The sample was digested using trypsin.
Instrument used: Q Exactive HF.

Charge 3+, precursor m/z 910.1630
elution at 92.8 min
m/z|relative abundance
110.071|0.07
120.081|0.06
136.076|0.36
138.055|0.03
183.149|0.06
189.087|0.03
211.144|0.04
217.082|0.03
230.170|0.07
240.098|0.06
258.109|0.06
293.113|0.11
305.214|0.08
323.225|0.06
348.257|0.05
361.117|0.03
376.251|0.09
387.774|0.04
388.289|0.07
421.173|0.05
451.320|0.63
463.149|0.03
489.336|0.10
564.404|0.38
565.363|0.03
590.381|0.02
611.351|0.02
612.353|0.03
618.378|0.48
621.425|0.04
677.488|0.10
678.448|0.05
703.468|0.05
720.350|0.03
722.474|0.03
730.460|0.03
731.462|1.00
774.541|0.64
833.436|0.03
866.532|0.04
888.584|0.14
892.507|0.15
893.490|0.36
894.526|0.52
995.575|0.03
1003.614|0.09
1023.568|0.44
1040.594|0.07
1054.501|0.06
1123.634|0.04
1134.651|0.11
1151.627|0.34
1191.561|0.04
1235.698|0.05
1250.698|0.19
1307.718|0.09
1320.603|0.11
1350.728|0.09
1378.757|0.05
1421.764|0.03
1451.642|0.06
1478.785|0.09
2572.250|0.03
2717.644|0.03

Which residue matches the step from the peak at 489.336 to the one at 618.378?
The gap equals 129.042 and corresponds to glutamate (E), which has a residue mass of 129.043.

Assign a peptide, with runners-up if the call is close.
* [TMTpro]-AIEIYEQVGAN[Deamidated]TMDNPLLK[TMTpro] (firm)

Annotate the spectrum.
* 136.08 = immonium Y
* 183.15 = int PL-CO
* 189.09 = int N[Deamidated]T-CO
* 211.14 = int PL
* 217.08 = int N[Deamidated]T
* 240.10 = int EQ-H2O
* 258.11 = int EQ
* 293.11 = int YE
* 305.21 = intact tag
* 348.26 = a1+
* 361.12 = int MDN
* 376.25 = b1+
* 387.77 = y4++
* 421.17 = int YEQ
* 451.32 = y1+
* 463.15 = int N[Deamidated]TMD
* 489.34 = b2+
* 564.40 = y2+
* 590.38 = a3+
* 618.38 = b3+
* 677.49 = y3+
* 703.47 = a4+
* 731.46 = b4+
* 774.54 = y4+
* 866.53 = a5+
* 888.58 = y5+
* 894.53 = b5+
* 995.58 = a6+
* 1003.61 = y6+
* 1023.57 = b6+
* 1123.63 = a7+
* 1134.65 = y7+
* 1151.63 = b7+
* 1235.70 = y8+
* 1250.70 = b8+
* 1307.72 = b9+
* 1350.73 = y9+
* 1378.76 = b10+
* 1421.76 = y10+
* 1478.79 = y11+

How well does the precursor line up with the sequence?
Using the theoretical m/z of 910.1623, one obtains an error of +0.8 ppm.

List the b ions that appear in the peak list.
b1, b2, b3, b4, b5, b6, b7, b8, b9 and b10.

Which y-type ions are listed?
y1, y2, y3, y4, y5, y6, y7, y8, y9, y10 and y11.

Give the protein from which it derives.
Beta-soluble NSF attachment protein (Napb, P85969), residues 180 to 198.